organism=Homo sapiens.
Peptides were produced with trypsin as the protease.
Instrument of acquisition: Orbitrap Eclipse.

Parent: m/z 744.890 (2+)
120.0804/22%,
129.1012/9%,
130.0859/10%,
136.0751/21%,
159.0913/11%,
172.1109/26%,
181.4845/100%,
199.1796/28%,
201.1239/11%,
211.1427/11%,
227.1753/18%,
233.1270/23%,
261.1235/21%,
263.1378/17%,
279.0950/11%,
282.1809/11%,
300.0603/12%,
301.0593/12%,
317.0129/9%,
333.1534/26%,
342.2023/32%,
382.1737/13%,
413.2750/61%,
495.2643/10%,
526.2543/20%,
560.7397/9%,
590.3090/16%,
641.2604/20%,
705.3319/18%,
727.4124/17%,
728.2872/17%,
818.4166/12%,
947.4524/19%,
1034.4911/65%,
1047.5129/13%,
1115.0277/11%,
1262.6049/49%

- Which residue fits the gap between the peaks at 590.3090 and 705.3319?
  The distance between the peaks is 115.0229, which fits the residue mass of aspartate (D), 115.0269.

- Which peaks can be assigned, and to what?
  {"590.3090": "y6", "705.3319": "y7", "818.4166": "y8", "947.4524": "y9", "1034.4911": "y10", "1262.6049": "y12", "227.1753": "b2", "342.2023": "b3", "199.1796": "a2"}

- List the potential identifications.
  LLDISELDMVGAGR - confident

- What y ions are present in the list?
  y6, y7, y8, y9, y10 and y12.